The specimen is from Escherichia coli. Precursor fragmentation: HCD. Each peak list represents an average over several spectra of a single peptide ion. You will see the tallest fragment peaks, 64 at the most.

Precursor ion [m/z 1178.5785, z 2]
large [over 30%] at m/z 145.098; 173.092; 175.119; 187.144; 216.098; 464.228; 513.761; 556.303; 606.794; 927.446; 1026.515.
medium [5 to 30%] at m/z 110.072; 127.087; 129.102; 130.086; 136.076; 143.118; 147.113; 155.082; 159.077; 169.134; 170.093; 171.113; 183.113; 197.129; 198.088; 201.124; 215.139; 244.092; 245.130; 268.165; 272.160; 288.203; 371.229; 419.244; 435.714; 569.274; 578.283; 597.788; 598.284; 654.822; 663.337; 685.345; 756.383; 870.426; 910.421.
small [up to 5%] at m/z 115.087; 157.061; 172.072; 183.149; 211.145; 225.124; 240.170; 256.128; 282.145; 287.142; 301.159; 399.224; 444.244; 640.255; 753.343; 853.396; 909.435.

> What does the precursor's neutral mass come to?
Applying (m/z − 1.00728) × 2 yields 2355.142 Da.

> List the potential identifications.
KVEADC(cam)RATLGEVGNAEHMLR, 0.99

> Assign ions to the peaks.
175.119 is y1, 288.203 is y2, 419.244 is y3, 556.303 is y4, 685.345 is y5, 756.383 is y6, 870.426 is y7, 927.446 is y8, 1026.515 is y9, 578.283 is y10++, 606.794 is y11++, 663.337 is y12++, 853.396 is y7-NH3, 909.435 is y8-H2O, 910.421 is y8-NH3, 569.274 is y10-H2O++, 597.788 is y11-H2O++, 598.284 is y11-NH3++, 654.822 is y12-NH3++, 211.145 is b2-NH3, 143.118 is internal LG-CO, 145.098 is internal AT-CO, 155.082 is internal AT-H2O, 171.113 is internal LG, 172.072 is internal GN, 173.092 is internal AT, 187.144 is internal TL-CO, 197.129 is internal TL-H2O, 215.139 is internal TL, 245.130 is internal ML, 272.160 is internal TLG, 399.224 is internal LGEV, 110.072 is immonium H

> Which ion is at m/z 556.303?
m/z 556.303: y4, the last 4 residues (HMLR), charge 1+.

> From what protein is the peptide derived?
Large ribosomal subunit protein uL2 (rplB, P60422), residues 183 to 203.

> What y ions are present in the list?
y1, y2, y3, y4, y5, y6, y7, y8, y9, y10, y11 and y12.